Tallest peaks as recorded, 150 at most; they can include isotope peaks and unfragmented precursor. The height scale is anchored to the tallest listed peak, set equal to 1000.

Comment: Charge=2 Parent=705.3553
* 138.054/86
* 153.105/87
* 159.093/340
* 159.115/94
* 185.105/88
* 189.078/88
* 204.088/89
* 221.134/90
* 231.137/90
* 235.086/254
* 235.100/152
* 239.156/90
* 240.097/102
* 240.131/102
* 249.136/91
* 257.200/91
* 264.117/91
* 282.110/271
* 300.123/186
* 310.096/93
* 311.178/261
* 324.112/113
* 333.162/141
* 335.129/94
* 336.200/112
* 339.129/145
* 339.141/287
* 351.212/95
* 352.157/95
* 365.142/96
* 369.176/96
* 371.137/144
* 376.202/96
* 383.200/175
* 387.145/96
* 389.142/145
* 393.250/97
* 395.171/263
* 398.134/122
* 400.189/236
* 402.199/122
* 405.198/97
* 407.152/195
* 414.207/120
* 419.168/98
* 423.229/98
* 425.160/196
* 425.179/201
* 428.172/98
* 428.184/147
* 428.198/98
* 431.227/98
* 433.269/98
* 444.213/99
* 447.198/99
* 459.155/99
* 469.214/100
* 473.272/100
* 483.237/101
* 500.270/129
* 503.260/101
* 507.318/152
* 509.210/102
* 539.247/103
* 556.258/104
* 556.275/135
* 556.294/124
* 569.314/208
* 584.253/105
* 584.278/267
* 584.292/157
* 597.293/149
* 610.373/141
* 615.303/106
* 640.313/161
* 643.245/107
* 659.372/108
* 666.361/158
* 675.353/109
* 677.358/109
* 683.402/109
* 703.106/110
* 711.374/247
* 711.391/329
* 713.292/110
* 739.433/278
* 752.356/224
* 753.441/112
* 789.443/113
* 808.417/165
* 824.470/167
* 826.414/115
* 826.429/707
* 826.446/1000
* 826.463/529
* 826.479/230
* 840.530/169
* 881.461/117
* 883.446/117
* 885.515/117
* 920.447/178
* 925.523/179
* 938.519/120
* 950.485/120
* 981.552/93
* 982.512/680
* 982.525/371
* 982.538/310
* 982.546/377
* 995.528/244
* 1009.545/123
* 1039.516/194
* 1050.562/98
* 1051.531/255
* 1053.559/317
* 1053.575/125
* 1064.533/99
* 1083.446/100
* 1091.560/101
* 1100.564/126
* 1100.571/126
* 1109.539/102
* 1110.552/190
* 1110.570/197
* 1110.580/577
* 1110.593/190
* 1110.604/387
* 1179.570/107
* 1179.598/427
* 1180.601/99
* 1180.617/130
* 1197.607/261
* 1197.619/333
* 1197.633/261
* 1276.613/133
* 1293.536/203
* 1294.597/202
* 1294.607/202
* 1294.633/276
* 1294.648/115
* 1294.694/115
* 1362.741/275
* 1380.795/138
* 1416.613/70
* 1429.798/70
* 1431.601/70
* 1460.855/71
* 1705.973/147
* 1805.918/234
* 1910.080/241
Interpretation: DPSGAGVPRTLENP [high]
Modifications: none | Precursor error: +1.0 ppm | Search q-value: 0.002 | Species: Homo sapiens | Measured neutral mass: 1408.696 Da | Order taken from the database: P8-E12
Annotated peaks:
826.446: y7
925.523: y8
982.538: y9
1053.575: y10
1110.593: y11
1197.619: y12
1294.694: y13
300.123: b3
428.184: b5
584.278: b7
1180.617: b12
1294.633: b13
556.258: y5-NH3
711.374: y6-H2O
808.417: y7-H2O
1179.598: y12-H2O
282.110: b3-H2O
339.129: b4-H2O
920.447: b10-H2O
1276.613: b13-H2O
400.189: a5
556.275: a7
1180.601: y12-H2O isotope

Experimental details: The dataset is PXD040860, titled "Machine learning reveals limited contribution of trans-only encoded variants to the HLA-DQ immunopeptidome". The sample was sourced from Homo sapiens. Experimental condition: run type: fraction series; strain: IHW09043; material: HLA-homozygous B lymphoblastoid cells; medium: RPMI with 15% fetal bovine serum and sodium pyruvate; extract: HLA-DQ-bound peptides (SPVL3 antibody affinity eluate); fraction: RP-HPLC fraction 18. No enzymatic digestion preceded the measurement of these peptides. Recorded on TripleTOF 5600.